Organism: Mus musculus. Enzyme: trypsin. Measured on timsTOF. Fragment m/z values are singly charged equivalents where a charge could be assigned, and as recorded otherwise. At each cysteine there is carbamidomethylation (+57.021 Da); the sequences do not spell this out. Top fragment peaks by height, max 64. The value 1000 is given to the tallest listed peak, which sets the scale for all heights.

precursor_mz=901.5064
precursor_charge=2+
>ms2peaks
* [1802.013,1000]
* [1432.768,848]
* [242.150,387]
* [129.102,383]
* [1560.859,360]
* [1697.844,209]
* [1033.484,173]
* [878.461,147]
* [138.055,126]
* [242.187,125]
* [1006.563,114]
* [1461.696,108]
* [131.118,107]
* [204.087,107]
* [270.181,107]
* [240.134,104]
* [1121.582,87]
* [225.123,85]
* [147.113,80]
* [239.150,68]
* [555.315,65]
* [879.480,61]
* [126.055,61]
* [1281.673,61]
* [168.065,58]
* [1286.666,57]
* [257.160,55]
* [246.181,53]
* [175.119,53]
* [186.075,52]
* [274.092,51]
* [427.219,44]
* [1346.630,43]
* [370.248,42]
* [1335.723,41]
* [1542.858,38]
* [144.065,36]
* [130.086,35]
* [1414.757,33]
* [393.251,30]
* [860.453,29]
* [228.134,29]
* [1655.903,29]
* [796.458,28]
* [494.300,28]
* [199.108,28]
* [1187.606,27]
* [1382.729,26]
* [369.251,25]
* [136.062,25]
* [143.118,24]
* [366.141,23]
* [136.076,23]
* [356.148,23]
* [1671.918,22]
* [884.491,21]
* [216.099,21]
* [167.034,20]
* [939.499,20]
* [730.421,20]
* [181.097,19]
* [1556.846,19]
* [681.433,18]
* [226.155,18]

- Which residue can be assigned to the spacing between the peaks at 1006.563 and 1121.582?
  The interval measures 115.019 and matches aspartate (D), residue mass 115.027.

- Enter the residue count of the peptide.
  It contains 16 residues.

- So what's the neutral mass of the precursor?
  1800.998 Da, calculated as (m/z − 1.00728) × 2.

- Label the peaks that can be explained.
  147.113 -> y1; 246.181 -> y2; 393.251 -> y3; 494.300 -> y4; 878.461 -> y8; 1006.563 -> y9; 1121.582 -> y10; 1335.723 -> y12; 1432.768 -> y13; 1560.859 -> y14; 242.150 -> b2; 370.248 -> b3; 681.433 -> b6; 796.458 -> b7; 1556.846 -> b14; 1655.903 -> b15; 129.102 -> y1-18; 130.086 -> y1-17; 860.453 -> y8-18; 1414.757 -> y13-18; 1542.858 -> y14-18; 1671.918 -> y15-17; 225.123 -> b2-17; 1802.013 -> p; 181.097 -> int PT-18; 199.108 -> int PT; 226.155 -> int KP; 257.160 -> int QK; 427.219 -> int PTLD; 555.315 -> int PTLDK

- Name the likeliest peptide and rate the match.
  IQKPTLDKPSAETFVK (very high)

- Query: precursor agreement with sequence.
  m/z (calc) = 901.5066; error = -0.2 ppm.